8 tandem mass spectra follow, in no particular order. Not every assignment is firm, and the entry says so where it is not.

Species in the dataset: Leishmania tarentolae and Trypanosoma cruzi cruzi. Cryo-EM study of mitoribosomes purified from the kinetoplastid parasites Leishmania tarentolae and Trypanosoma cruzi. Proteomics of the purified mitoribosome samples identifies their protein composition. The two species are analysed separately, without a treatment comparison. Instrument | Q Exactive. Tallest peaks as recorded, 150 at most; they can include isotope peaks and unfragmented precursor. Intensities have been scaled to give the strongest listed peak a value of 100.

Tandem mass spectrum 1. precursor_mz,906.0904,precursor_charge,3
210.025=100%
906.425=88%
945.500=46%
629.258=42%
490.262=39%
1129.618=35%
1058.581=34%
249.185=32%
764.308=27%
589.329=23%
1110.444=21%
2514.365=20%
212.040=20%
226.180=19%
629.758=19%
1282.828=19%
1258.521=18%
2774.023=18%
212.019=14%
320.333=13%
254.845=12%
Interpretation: unassigned
Neutral mass: 2715.249 Da

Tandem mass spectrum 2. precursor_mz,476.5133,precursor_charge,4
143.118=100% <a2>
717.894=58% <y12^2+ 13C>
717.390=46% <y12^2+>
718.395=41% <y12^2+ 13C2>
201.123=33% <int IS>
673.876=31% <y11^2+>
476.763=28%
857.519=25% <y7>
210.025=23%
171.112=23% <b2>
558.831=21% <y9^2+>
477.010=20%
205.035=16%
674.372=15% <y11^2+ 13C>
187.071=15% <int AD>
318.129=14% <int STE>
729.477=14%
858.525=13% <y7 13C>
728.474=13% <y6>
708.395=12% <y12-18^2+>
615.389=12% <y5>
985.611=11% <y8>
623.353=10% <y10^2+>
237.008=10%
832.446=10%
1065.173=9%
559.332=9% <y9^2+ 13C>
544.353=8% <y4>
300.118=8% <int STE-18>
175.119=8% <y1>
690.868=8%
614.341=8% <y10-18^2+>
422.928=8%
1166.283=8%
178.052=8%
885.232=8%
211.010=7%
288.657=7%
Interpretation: GLADISTEMKELAKK[Acetyl]AR [55%]; else GLADISTEMKELAK[Acetyl]KAR [45%]
Neutral mass: 1902.024 Da

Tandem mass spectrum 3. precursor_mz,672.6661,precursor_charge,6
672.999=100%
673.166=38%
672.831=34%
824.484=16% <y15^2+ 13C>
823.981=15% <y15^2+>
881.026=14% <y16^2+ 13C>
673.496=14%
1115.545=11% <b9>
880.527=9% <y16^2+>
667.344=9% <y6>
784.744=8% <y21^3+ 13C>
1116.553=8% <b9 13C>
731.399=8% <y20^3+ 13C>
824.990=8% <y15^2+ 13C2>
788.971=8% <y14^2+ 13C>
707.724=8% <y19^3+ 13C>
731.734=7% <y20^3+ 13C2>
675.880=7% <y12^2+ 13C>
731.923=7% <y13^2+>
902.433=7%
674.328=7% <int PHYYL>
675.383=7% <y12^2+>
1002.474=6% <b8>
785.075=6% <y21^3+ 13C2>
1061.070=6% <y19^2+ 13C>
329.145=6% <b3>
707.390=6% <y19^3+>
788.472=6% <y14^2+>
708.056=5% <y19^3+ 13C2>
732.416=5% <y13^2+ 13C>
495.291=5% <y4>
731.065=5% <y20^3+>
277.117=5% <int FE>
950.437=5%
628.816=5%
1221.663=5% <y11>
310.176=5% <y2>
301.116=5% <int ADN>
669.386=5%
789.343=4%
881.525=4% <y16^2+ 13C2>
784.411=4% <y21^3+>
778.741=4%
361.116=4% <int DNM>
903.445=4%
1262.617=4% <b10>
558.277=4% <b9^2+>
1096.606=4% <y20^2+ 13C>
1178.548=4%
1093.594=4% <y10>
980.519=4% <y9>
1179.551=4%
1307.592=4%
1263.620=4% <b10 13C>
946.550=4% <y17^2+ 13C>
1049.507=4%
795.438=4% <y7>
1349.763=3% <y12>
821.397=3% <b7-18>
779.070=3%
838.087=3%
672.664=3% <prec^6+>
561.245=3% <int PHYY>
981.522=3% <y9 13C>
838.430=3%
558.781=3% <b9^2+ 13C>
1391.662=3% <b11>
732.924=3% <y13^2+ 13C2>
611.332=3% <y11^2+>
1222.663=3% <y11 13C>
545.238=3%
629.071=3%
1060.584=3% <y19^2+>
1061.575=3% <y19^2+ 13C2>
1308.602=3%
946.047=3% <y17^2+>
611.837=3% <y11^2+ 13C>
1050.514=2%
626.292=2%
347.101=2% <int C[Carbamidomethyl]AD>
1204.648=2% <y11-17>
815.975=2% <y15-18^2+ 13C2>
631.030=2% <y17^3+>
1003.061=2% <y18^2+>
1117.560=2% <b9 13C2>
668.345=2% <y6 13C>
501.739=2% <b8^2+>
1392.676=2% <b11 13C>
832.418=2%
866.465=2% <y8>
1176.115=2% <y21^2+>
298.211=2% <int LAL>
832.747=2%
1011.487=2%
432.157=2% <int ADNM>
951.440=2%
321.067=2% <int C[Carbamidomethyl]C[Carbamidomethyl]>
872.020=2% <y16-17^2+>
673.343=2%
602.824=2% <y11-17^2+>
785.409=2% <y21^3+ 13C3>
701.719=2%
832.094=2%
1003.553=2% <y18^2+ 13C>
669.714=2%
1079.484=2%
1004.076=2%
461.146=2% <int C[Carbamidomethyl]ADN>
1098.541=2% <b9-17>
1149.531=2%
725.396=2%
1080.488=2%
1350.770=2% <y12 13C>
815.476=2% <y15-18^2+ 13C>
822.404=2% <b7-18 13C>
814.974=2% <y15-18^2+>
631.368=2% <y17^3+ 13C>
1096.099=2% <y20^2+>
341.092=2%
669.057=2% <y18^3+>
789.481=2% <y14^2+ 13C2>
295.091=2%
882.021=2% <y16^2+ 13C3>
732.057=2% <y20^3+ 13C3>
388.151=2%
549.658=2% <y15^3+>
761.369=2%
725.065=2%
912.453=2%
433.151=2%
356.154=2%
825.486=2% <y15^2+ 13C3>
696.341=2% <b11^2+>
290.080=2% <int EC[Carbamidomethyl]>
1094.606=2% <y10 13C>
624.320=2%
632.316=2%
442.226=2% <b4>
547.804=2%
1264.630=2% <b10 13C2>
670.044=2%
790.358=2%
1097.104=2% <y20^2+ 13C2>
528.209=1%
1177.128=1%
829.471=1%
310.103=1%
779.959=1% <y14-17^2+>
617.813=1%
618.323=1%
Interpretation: NVDIPHYYLFEEC[Carbamidomethyl]C[Carbamidomethyl]ADNMLALIKQLNAKGDGKYK [99%]
Share of listed intensity explained: 56%
Neutral mass: 4029.953 Da

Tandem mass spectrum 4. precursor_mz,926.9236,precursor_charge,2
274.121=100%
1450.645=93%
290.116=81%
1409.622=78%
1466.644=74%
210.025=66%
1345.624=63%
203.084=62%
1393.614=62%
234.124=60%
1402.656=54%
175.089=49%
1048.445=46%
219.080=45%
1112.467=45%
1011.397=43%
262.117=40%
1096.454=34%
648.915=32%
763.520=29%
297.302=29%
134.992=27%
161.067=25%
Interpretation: not identified
Neutral mass: 1851.833 Da

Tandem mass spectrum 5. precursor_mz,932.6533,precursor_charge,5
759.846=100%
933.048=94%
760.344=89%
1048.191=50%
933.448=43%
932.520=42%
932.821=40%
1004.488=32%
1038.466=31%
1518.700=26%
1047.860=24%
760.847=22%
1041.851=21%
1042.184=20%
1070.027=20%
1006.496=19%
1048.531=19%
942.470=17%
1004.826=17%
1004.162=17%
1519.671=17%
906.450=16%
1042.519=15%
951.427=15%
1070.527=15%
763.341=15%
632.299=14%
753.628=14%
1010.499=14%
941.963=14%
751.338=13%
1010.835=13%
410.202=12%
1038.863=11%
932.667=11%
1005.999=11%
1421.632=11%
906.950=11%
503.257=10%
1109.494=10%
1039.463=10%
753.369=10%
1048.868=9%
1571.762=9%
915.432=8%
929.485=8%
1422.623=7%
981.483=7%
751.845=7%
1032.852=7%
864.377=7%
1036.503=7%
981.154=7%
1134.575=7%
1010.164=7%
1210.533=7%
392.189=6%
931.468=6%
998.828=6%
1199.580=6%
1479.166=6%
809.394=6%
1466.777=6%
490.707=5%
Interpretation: unidentified
Neutral mass: 4658.230 Da

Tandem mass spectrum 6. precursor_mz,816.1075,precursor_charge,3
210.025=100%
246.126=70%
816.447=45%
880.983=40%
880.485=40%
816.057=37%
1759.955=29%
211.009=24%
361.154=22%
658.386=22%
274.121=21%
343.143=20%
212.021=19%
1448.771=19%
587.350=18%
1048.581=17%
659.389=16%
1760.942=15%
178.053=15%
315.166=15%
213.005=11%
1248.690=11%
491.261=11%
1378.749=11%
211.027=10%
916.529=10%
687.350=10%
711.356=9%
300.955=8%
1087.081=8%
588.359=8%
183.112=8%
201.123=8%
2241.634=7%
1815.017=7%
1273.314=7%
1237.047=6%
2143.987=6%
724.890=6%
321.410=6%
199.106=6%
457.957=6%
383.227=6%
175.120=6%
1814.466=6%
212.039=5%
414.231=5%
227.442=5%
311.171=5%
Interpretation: no confident match
Neutral mass: 2445.301 Da

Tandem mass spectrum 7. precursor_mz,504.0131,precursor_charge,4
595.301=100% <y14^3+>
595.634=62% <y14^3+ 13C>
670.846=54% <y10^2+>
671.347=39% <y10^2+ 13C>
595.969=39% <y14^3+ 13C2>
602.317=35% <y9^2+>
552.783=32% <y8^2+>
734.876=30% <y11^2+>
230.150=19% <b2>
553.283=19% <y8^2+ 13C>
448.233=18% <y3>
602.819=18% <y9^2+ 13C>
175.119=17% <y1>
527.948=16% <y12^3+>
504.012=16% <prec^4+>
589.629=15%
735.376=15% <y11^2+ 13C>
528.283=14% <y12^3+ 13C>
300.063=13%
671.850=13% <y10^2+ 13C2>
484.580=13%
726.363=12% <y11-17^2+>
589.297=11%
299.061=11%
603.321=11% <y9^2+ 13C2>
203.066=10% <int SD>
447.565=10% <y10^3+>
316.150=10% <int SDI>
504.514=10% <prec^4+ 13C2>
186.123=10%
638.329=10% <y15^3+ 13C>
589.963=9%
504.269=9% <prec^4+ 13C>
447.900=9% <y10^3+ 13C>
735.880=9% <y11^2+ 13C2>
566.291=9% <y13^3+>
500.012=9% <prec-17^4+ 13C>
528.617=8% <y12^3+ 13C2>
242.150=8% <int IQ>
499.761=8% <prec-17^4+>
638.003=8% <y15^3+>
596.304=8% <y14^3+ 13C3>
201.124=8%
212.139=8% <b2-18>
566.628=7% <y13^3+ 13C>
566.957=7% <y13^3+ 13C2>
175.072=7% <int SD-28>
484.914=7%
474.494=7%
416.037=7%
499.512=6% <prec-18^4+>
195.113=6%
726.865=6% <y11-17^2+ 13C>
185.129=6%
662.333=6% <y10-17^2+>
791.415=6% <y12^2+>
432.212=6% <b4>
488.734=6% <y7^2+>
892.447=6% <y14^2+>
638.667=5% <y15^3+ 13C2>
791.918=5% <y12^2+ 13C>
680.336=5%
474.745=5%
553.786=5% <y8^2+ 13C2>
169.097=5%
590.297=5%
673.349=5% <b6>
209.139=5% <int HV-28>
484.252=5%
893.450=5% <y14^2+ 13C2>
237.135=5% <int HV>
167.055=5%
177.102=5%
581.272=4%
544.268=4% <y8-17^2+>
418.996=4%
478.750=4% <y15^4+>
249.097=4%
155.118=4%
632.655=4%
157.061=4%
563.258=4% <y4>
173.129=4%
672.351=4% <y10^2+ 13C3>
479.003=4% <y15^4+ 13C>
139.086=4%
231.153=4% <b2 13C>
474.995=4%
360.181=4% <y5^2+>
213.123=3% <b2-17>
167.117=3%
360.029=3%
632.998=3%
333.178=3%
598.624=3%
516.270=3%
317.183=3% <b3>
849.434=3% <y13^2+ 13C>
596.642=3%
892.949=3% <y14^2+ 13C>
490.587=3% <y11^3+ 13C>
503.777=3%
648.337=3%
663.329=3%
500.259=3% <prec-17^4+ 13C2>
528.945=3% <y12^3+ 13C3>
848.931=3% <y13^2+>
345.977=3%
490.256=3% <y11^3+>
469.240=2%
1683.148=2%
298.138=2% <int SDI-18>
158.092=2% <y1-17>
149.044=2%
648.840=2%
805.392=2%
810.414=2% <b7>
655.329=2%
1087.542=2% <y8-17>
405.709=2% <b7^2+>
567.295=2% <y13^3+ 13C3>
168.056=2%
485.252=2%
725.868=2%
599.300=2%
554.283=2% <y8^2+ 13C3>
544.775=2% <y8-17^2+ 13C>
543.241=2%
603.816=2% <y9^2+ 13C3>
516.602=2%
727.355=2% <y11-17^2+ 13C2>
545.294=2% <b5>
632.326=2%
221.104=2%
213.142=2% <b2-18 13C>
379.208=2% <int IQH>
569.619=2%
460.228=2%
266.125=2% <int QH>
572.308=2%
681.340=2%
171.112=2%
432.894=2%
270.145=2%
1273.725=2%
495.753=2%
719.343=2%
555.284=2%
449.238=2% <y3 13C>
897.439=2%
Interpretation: TKSDIQHVKQERDC[Carbamidomethyl]IR [99%]
Share of listed intensity explained: 76%
Neutral mass: 2012.023 Da

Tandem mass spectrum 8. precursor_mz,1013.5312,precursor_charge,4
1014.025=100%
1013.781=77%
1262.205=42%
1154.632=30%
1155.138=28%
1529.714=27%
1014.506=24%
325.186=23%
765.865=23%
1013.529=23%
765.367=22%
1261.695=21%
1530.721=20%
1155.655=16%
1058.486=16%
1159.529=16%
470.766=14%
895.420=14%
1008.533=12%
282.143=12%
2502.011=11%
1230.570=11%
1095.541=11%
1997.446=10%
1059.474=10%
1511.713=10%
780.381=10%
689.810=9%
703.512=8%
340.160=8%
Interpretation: unknown
Neutral mass: 4050.096 Da